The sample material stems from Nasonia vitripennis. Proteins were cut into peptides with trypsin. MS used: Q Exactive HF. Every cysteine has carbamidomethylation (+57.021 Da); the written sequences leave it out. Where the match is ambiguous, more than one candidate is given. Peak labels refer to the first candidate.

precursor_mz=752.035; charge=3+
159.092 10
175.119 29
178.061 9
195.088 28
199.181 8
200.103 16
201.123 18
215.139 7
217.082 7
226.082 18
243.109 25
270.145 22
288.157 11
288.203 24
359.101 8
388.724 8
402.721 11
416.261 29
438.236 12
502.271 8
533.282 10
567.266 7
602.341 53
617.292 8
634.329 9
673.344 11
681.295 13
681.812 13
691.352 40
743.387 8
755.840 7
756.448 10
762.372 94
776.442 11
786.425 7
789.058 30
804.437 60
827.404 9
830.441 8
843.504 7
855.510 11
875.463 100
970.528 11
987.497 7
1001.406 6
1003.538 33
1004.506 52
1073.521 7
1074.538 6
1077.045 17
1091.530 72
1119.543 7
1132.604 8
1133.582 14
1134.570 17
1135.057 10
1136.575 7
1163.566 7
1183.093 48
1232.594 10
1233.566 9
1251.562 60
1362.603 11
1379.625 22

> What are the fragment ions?
175.119 y1, 288.203 y2, 416.261 y3, 602.341 y4, 762.372 y5, 1004.506 y7, 1091.530 y8, 1251.562 y9, 195.088 b2, 533.282 b6, 634.329 b7, 691.352 b8, 804.437 b9, 402.721 b9(2+), 438.236 b10(2+), 1003.538 b11, 502.271 b11(2+), 1163.566 b12, 1379.625 b14, 1073.521 y8-H2O, 673.344 b8-H2O, 786.425 b9-H2O, 1232.594 b13-H2O, 1233.566 b13-NH3, 617.292 b13-NH3(2+), 1362.603 b14-NH3, 681.812 b14-NH3(2+), 776.442 a9, 200.103 int(AQ), 217.082 int(SE), 159.092 immonium W

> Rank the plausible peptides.
GHPLGATGLAQCSELCWQLR
Assignment confidence: 99%